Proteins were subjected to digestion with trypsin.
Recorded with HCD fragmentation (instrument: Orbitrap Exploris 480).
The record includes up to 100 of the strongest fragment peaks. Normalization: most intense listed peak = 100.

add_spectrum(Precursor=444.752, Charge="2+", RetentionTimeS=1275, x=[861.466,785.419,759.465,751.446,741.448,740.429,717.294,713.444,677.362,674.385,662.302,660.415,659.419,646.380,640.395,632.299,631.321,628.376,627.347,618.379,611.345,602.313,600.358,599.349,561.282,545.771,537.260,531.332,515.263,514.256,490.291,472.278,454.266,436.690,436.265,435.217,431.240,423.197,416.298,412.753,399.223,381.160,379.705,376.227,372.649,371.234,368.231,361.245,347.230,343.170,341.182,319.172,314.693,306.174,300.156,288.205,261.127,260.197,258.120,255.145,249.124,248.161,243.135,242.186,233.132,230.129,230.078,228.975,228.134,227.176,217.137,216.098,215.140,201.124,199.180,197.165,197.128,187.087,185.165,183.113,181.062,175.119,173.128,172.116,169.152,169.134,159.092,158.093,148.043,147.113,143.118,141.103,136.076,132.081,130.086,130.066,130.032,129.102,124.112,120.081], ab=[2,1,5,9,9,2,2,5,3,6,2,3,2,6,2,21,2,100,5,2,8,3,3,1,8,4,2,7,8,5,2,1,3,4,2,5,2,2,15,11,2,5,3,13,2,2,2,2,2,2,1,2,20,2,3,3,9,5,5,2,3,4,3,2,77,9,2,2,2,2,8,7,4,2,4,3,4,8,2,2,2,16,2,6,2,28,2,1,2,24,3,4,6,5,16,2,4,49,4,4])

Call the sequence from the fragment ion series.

The precursor is at m/z 444.752, its charge is 2+, and its neutral mass is 887.489 Da.

y series from the C-terminal end, starting value H2O + H+ (19.018):
y1 175.119: +156.101 = R
y2 288.205: +113.086 = L/I
y3 416.298: +128.093 = K
y4 531.332: +115.034 = D
y5 628.376: +97.044 = P
Intact peptide (MH+) less the final y ion: 260.12 = maybe L/I + M(+15.99), or P + Y; order not shown

These steps get as far as [gap 260.12]PDKLR, leaving the gaps open. I and L are not distinguished.

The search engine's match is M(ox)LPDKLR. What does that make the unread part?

- M(ox)L: calculated 260.119, observed 260.12
Total: 887.490 Da calculated, 887.489 Da from the precursor.

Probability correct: 99%
Fragment matches: 158.09 -> y1-NH3; 175.12 -> y1; 197.13 -> b2-CH4SO; 233.13 -> a2; 261.13 -> b2; 288.21 -> y2; 314.69 -> y5(2+); 341.18 -> int. PDK; 371.23 -> y6(2+); 412.75 -> parent-CH4SO(2+); 416.30 -> y3; 454.27 -> int. LPDK; 531.33 -> y4; 611.35 -> y5-NH3; 628.38 -> y5